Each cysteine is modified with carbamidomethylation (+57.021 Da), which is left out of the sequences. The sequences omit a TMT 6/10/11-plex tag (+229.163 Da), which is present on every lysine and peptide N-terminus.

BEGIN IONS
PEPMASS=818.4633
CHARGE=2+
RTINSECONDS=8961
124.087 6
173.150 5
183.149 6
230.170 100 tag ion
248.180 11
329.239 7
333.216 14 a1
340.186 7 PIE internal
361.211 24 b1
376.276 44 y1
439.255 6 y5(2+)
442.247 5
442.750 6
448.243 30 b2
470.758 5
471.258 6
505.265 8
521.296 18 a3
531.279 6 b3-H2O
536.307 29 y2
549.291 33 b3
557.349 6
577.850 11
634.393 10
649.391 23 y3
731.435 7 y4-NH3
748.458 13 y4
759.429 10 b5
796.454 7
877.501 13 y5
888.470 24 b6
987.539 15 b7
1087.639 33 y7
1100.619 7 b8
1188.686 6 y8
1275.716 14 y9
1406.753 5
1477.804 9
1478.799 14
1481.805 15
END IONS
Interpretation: MSTPIEVLCK - 0.99
Elemental formula: C66[13C]8H128N14[15N]2O20S2
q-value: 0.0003
Observed mass: 1634.912 Da
Order taken from the database: P4-I5

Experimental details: Source species: Homo sapiens. Sample conditions: material: lung tissue; clinical group: never-smoker lung adenocarcinoma without EGFR or ALK alteration; extract: tryptic peptides, high-pH reversed-phase fraction, global proteome; fraction: 10. Protease used: trypsin. Measured on Q Exactive (HCD).